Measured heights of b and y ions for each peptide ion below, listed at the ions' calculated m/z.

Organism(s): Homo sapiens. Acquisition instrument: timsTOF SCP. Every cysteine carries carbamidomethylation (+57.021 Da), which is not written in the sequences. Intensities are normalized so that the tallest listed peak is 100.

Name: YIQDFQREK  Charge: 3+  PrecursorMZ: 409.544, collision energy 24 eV
276.155 / 5 (y2+)
277.155 / 59 (b2+)
354.195 / 100 (y5++)
405.213 / 47 (b3+)
411.709 / 75 (y6++)
432.257 / 54 (y3+)
475.738 / 77 (y7++)
476.238 / 51 (b7++)
532.280 / 96 (y8++)
560.315 / 69 (y4+)
707.383 / 32 (y5+)
822.410 / 79 (y6+)
950.469 / 40 (y7+)

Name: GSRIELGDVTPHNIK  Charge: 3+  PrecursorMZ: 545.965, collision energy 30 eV
272.148 / 64 (b5++)
304.679 / 72 (y5++)
374.240 / 85 (y3+)
414.246 / 35 (b4+)
414.714 / 63 (b8++)
462.251 / 31 (y8++)
464.248 / 57 (b9++)
511.299 / 100 (y4+)
514.772 / 72 (b10++)
543.289 / 64 (b5+)
547.304 / 45 (y10++)
608.352 / 72 (y5+)
631.828 / 48 (b12++)
656.373 / 41 (b6+)
688.849 / 48 (b13++)
709.399 / 66 (y6+)
713.394 / 71 (b7+)
745.392 / 52 (b14++)
808.468 / 52 (y7+)
828.421 / 86 (b8+)
923.495 / 19 (y8+)
927.489 / 17 (b9+)
980.516 / 24 (y9+)
1028.537 / 21 (b10+)

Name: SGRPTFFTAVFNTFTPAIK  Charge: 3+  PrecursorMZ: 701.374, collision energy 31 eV
676.403 / 83 (y6+)
777.451 / 63 (y7+)
793.399 / 100 (b7+)
965.484 / 66 (b9+)
1064.552 / 65 (b10+)

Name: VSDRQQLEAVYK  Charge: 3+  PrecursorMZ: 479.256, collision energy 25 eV
310.176 / 92 (y2+)
357.680 / 41 (b6++)
409.245 / 24 (y3+)
414.222 / 42 (b7++)
480.282 / 29 (y4+)
567.817 / 46 (y9++)
586.294 / 48 (b5+)
609.324 / 54 (y5+)
625.330 / 40 (y10++)
668.846 / 100 (y11++)
714.353 / 57 (b6+)
722.408 / 16 (y6+)
827.437 / 19 (b7+)
850.467 / 17 (y7+)
956.480 / 31 (b8+)
1027.517 / 28 (b9+)